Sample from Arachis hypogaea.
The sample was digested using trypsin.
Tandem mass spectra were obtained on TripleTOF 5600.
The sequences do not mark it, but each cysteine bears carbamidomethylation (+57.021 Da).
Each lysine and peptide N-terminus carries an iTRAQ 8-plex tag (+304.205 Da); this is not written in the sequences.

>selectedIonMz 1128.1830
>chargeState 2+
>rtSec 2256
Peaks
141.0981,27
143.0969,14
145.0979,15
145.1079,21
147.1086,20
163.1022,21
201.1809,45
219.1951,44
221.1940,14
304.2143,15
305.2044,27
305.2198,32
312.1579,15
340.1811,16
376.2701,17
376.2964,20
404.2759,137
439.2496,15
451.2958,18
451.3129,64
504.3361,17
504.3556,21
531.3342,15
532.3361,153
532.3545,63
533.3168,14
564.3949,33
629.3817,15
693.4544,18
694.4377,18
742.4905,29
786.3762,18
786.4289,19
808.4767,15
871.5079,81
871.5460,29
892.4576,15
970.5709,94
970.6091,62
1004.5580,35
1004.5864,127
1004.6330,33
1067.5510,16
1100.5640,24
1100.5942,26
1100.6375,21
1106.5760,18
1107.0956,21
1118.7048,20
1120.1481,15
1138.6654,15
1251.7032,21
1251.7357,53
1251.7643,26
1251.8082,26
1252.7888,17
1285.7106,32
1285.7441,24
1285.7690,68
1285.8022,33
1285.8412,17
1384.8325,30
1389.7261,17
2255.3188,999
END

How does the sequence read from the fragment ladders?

The neutral mass is 2254.351 Da for the 2+ precursor at m/z 1128.1830.

With water plus a proton (19.018) as the starting point, the y ladder from the C-terminus reads:
y1 451.3129: +432.2951 = K(+304.21)
y2 564.3949: +113.0820 = L/I
y3 693.4544: +129.0595 = E
y4 808.4767: +115.0223 = D
y6 1004.5864: +196.1097 = maybe P + V; order not shown
y? 1285.7690: +281.1826 = a gap of unknown composition
y? 1384.8325: +99.0635 = V
MH+ minus the last y ion: 870.53 = a gap of unknown composition

For the b series, read from the N-terminus and start from a proton (1.007):
b1 404.2759: +403.2686 = V with the terminal +304.21
b2 532.3361: +128.0602 = Q
b3 629.3817: +97.0456 = P
b5 871.5079: +242.1262 = maybe E + L/I; order not shown
b6 970.5709: +99.0630 = V
b8 1138.6654: +168.0945 = maybe A + P; order not shown
b9 1251.7643: +113.0989 = L/I

The steps fix VQP[242.1262]V[168.0945]L[196.1097]DELK, where a mass stands for residues that they leave open. Read L as L or I.

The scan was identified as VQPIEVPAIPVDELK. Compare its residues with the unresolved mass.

Gap 242.1262 -> IE (242.127)
Gap 168.0945 -> PA (168.090)
Gap 196.1097 -> PV (196.121)
Its calculated mass is 2254.340 Da, and the precursor gives 2254.351.

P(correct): 99%
Marked peaks:
| m/z | ion |
|---|---|
| 451.3129 | y1 |
| 564.3949 | y2 |
| 693.4544 | y3 |
| 808.4767 | y4 |
| 1004.5864 | y6 |
| 1285.7690 | y9 |
| 1384.8325 | y10 |
| 404.2759 | b1 |
| 532.3361 | b2 |
| 629.3817 | b3 |
| 742.4905 | b4 |
| 871.5079 | b5 |
| 970.5709 | b6 |
| 1138.6654 | b8 |
| 1251.7643 | b9 |
| 1100.6375 | y7-NH3 |
| 504.3361 | a2 |
| 2255.3188 | p |
| 439.2496 | internal PIEV |